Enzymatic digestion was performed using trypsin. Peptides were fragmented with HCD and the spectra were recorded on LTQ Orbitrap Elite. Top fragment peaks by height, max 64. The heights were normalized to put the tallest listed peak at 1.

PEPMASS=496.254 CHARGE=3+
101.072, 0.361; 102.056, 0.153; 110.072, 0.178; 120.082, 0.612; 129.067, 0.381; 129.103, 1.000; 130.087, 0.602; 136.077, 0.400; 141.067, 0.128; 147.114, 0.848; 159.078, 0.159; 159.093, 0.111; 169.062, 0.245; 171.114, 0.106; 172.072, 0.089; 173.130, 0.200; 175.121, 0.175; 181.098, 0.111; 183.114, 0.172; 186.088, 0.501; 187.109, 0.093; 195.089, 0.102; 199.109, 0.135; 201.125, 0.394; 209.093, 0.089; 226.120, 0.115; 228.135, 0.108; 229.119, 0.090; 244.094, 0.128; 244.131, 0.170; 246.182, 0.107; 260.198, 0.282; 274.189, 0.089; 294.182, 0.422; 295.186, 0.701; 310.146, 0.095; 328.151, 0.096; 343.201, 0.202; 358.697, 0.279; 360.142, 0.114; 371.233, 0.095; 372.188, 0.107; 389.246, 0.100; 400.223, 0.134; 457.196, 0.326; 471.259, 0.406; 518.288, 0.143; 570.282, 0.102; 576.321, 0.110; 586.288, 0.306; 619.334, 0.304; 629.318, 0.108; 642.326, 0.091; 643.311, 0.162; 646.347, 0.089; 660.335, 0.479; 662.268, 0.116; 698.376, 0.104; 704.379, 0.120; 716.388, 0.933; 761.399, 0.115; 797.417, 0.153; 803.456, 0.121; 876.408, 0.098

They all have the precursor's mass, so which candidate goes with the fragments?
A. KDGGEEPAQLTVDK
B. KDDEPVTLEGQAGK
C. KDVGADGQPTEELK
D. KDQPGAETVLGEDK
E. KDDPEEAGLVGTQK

C, KDVGADGQPTEELK. Matched b and y fragment ions: 2 for A, 2 for B, 13 for C, 4 for D and 2 for E.

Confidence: 0.99
Interpreted peaks: 147.114 is y1, 260.198 is y2, 389.246 is y3, 518.288 is y4, 619.334 is y5, 716.388 is y6, 358.697 is y6^2, 244.131 is b2, 343.201 is b3, 400.223 is b4, 471.259 is b5, 586.288 is b6, 643.311 is b7, 129.103 is y1-H2O, 130.087 is y1-NH3, 371.233 is y3-H2O, 698.376 is y6-H2O, 226.120 is b2-H2O, 228.135 is internal-VGA, 244.094 is internal-GAD, 328.151 is internal-PTE, 360.142 is internal-TEE, 457.196 is internal-PTEE, 570.282 is internal-PTEEL, 101.072 is Imm-Q, 102.056 is Imm-E